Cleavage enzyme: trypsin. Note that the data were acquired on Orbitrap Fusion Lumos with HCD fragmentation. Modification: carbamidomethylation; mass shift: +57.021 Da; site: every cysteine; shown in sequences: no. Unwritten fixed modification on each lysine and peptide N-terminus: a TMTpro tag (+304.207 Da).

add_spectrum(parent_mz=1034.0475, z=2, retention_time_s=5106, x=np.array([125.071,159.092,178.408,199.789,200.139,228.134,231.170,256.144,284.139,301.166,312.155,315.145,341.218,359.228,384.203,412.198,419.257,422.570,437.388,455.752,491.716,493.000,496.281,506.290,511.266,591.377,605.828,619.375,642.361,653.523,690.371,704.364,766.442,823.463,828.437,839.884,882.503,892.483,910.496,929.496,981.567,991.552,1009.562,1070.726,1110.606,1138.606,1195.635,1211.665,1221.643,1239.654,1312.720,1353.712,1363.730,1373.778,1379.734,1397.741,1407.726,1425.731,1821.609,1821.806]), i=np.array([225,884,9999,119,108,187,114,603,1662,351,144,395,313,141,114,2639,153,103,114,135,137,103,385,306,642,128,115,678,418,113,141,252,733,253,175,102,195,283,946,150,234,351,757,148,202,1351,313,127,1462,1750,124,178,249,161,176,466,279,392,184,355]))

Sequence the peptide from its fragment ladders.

Precursor m/z 1034.0475 at 2+ works out to 2066.080 Da neutral mass.

Series: y; read from: C-terminus; start: water plus a proton (19.018):
y2 231.170: +212.152 = perhaps L/I + V (order unknown)
y3 359.228: +128.058 = Q
y5 642.361: +283.133 = perhaps P + W (order unknown)
y6 828.437: +186.076 = W
y7 929.496: +101.059 = T
Remaining mass between the last y ion and MH+: 1137.59 = residues not identified by this step

b series from the N-terminal end, starting value H+ (1.007):
b1 419.257: +418.250 = N with the terminal +304.21
b2 506.290: +87.033 = S
b3 619.375: +113.085 = L/I
b4 766.442: +147.067 = F
b5 823.463: +57.021 = G
b6 910.496: +87.033 = S
b7 1009.562: +99.066 = V
b8 1138.606: +129.044 = E
b9 1239.654: +101.048 = T
b10 1425.731: +186.077 = W

Together the steps give NSLFGSVETW<283.133>Q<212.152>, with each open stretch written as its mass. L = Leu or Ile.

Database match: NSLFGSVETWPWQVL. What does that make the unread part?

Gap 283.133 -> PW (283.132)
Gap 212.152 -> VL (212.152)
Its calculated mass is 2066.080 Da, and the precursor gives 2066.080.

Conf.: 99%
Peak assignments: 412.198 is int. PWQ; 1239.654 is b9; 1221.643 is b9-18; 1138.606 is b8; 910.496 is b6; 159.092 is immonium W; 1009.562 is b7; 766.442 is b4; 619.375 is b3; 511.266 is int. PWQV; 1397.741 is a10; 642.361 is y5; 1425.731 is b10; 991.552 is b7-18; 341.218 is y3-18; 506.290 is b2; 892.483 is b6-18; 1407.726 is b10-18; 823.463 is b5; 981.567 is a7; 1110.606 is a8; 882.503 is a6; 828.437 is y6; 419.257 is b1; 929.496 is y7; 359.228 is y3; 591.377 is a3; 1211.665 is a9; 231.170 is y2